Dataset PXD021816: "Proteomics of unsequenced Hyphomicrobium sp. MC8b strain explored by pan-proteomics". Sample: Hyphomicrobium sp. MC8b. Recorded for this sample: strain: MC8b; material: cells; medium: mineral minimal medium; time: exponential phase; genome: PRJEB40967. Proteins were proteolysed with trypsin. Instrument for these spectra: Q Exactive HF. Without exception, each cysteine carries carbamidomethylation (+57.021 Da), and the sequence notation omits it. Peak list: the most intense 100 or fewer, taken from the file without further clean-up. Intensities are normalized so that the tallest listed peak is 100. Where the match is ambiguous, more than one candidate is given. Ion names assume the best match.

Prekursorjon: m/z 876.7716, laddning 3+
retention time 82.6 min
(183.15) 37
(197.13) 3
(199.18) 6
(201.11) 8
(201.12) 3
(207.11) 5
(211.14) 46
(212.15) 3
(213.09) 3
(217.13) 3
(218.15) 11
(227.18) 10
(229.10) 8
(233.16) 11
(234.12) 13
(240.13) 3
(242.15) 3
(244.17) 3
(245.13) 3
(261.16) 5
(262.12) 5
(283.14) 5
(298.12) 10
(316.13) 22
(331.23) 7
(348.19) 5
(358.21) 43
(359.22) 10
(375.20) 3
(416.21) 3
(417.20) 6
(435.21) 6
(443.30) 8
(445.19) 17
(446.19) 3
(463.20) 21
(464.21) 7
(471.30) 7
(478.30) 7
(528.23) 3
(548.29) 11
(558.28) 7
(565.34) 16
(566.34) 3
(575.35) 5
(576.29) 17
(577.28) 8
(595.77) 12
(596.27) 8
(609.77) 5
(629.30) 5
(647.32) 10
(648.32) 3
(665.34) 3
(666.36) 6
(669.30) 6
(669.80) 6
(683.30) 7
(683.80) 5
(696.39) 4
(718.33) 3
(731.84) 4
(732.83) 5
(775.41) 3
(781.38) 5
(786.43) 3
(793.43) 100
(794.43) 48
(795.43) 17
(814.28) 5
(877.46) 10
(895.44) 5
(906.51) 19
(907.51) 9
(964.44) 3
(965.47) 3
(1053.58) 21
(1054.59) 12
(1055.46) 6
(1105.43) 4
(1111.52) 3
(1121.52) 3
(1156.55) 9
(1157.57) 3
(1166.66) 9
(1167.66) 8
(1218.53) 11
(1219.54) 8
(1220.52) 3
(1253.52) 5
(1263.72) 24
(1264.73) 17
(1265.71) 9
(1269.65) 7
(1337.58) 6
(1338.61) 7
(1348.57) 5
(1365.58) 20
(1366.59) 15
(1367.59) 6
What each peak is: nothing assigned
What it could be: no peptide assigned
Observed mass: 2627.293 Da